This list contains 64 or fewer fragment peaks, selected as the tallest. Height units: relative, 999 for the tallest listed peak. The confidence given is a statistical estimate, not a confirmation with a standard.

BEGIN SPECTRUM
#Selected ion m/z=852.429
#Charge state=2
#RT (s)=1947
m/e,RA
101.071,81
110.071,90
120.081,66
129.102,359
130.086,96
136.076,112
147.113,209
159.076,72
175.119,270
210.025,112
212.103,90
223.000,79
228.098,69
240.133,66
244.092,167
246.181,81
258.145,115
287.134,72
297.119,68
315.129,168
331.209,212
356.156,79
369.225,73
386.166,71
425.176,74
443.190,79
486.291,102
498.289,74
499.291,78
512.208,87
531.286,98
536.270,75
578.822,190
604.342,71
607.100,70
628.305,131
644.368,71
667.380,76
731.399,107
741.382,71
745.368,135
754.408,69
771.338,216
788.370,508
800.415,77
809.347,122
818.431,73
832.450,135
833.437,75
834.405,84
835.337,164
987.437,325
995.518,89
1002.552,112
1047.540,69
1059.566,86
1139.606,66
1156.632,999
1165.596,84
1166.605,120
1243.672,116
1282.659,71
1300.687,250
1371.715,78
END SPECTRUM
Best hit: SSSAAGSPGGLTSLQQQK
Confidence: confident
Other contenders: n/a
Modifications: none
Monoisotopic mass: 1702.8486 Da
Explained intensity: 47%
Cleavages seen: 11 of 17
Protein: Vacuolar protein sorting-associated protein 37A (VPS37A, Q8NEZ2)
Position in protein: 12-29
Observed mass: 1702.843 Da
Order not shown by the fragments: S1-A4, G10-L11
Peak assignments: 147.113 = y1 +K | 531.286 = y4 +QQQ | 644.368 = y5 +L | 731.399 = y6 +S | 832.450 = y7 +T | 1002.552 = y9 +GL | 1059.566 = y10 +G | 1156.632 = y11 +P | 578.822 = y11++ | 1243.672 = y12 +S | 1300.687 = y13 +G | 1371.715 = y14 +A | 129.102 = y1-H2O | 130.086 = y1-NH3 | 258.145 = y2-NH3 | 1139.606 = y11-NH3 | 1282.659 = y13-H2O | 800.415 = y17-NH3++ | 244.092 = b3-H2O | 315.129 = b4-H2O | 386.166 = b5-H2O | 443.190 = b6-H2O | 212.103 = internal PGG | 287.134 = internal SAAG | 101.071 = Imm-Q

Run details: The specimen is from Homo sapiens. Experimental condition: material: liver tissue; method: LC-MS/MS, Q Exactive HF. Which fragmentation method? HCD.